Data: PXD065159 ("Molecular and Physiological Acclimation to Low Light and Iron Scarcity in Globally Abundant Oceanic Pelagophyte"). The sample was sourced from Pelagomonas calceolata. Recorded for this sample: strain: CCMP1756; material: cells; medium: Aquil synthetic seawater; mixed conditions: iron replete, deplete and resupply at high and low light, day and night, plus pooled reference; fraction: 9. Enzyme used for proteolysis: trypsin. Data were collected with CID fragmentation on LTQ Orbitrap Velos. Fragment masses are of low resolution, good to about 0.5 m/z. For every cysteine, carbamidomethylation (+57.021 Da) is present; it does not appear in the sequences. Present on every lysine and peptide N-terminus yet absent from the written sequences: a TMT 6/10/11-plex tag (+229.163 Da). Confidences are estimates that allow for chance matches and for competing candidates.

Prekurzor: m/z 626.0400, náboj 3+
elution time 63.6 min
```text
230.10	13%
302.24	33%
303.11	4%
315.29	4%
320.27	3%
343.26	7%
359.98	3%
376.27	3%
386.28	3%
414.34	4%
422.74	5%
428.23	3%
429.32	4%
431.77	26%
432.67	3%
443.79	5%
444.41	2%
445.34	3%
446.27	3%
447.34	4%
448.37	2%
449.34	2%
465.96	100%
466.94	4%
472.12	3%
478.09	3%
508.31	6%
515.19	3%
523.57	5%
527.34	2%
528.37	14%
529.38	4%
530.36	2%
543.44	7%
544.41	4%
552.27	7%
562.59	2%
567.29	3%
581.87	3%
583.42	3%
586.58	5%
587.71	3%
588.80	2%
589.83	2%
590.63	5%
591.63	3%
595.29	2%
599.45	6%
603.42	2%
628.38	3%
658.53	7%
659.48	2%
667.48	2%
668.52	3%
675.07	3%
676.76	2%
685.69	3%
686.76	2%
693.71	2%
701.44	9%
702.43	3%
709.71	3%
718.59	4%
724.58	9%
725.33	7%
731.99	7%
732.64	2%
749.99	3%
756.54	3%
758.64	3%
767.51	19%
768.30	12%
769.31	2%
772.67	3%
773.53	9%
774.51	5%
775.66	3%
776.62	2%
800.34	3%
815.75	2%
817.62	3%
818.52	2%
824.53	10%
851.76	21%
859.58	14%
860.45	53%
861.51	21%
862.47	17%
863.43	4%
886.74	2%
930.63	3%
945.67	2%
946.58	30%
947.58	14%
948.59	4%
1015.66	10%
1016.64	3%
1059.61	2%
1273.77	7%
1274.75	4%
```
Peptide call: IANVFGDLVDAKR - 99%
Calculated monoisotopic mass: 1875.0984 Da | Precursor mass error: -0.1 ppm | Share of listed intensity explained: 40% | Cleavages seen: 8 of 12 | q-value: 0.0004 | Source protein: Mitogen-activated protein kinase (PECAL_3P25400, A0A8J2WYE0) | Position in protein: 54-66
Peak annotations:
603.42: y3
302.24: y3++
718.59: y4
817.62: y5
930.63: y6
465.96: y6++
767.51: y12++
343.26: b1
414.34: b2
528.37: b3
946.58: b7
1059.61: b8
1273.77: b10
851.76: b12++
701.44: y4-NH3
315.29: a1
529.38: b3 isotope
702.43: y4-NH3 isotope
947.58: b7 isotope
1274.75: b10 isotope